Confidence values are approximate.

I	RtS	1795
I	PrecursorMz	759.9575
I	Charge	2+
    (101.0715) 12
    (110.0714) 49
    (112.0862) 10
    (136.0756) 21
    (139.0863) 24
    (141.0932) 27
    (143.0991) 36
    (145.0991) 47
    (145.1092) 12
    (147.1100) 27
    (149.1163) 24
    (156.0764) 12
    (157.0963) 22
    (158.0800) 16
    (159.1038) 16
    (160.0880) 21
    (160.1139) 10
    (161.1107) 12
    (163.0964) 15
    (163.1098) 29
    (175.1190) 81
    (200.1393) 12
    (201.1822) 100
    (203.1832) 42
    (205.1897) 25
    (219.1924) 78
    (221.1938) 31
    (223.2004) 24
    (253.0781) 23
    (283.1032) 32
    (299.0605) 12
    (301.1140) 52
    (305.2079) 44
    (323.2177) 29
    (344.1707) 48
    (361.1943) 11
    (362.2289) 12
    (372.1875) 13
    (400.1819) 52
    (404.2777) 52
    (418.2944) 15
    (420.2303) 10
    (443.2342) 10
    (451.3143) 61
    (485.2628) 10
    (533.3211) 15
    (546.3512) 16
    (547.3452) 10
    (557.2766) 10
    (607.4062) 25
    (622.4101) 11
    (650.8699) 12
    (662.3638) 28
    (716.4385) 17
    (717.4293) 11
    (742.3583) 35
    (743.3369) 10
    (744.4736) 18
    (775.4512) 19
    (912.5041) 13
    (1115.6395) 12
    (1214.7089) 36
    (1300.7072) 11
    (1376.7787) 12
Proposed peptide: [iTRAQ8plex]-VEELHGVK[iTRAQ8plex]
Confidence: high
Mods: an iTRAQ 8-plex tag on the N-terminus and an iTRAQ 8-plex tag on K8 | Elemental formula: C54[13C]14H115N17[15N]2O19 | Calculated monoisotopic mass: 1517.9027 Da | Mass error: -1.5 ppm | Explained intensity: 18% | Backbone bonds with an ion: 7 of 7 | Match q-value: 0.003 | Source protein: Prolyl endopeptidase (C7M84_022428, A0A423U6S1) | Position in protein: 63-70 | Precursor neutral mass: 1517.900 Da | Peptide ends: one end was not made by the enzyme | Order not fixed by the main ion series: none
Assignments:
451.3143: y1
607.4062: y3
744.4736: y4
1115.6395: y7
404.2777: b1
533.3211: b2
662.3638: b3
775.4512: b4
912.5041: b5
485.2628: b6²⁺
110.0714: imm(H)

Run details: The biological source of the sample is Penaeus vannamei. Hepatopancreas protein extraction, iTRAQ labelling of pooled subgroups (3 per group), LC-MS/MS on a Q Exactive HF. Protein cleavage by trypsin. Measurements were performed with Q Exactive HF as the instrument.